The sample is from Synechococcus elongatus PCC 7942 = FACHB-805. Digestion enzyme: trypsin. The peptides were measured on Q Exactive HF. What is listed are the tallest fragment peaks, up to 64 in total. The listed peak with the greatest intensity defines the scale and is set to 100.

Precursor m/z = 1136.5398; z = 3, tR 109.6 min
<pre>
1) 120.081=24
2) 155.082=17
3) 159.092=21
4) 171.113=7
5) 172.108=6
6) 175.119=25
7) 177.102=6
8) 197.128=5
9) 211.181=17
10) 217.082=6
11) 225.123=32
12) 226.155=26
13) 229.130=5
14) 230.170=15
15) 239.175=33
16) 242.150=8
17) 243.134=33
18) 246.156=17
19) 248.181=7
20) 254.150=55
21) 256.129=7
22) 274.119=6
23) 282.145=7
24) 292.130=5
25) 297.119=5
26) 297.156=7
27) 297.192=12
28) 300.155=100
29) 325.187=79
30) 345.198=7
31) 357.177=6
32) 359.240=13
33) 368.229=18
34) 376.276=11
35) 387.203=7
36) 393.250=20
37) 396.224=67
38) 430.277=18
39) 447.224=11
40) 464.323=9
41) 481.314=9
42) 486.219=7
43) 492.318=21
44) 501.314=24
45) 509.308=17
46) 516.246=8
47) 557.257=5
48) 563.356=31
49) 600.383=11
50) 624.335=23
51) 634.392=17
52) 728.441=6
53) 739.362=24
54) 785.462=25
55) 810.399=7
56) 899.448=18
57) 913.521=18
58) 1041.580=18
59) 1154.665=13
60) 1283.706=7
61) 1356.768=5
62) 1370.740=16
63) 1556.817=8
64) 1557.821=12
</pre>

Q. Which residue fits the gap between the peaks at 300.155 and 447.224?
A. Subtraction gives 147.069, which matches the residue mass of phenylalanine (F) (147.068).

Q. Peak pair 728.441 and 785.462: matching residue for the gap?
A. The distance between the peaks is 57.021, which fits the residue mass of glycine (G), 57.021.

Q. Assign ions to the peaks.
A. y1 +R at 175.12, y2 +A at 246.16, y3 +L at 359.24, y4 +A at 430.28, y5 +A at 501.31, y6 +V at 600.38, y7 +Q at 728.44, y8 +G at 785.46, y9 +Q at 913.52, y10 +Q at 1041.58, y11 +L at 1154.67, y12 +E at 1283.71, y13 +S at 1370.74, y14 +W at 1556.82, b2 +(+42.01)-SL at 243.13, b3 +G at 300.16, b4 +F at 447.22, y2-NH3 at 229.13, b2-H2O at 225.12, b3-H2O at 282.15, b5-H2O at 516.25, internal LG at 171.11, internal SE at 217.08, internal LQ at 242.15, internal PTG at 256.13, internal WS at 274.12, internal GFS at 292.13, internal QDL at 357.18, internal LWS at 387.20, F immonium at 120.08, W immonium at 159.09, y14 13C at 1557.82

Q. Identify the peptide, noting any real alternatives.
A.
* (+42.01)-SLGFSSPTGTSNSDDQDLWSELQQGQVAALAR (0.99)

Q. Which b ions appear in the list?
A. b2, b3 and b4.

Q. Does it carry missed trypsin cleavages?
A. Missed sites: 0.

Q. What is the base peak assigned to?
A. mz=300.155; ion=b3; description=the first 3 residues (SLG), charge 1+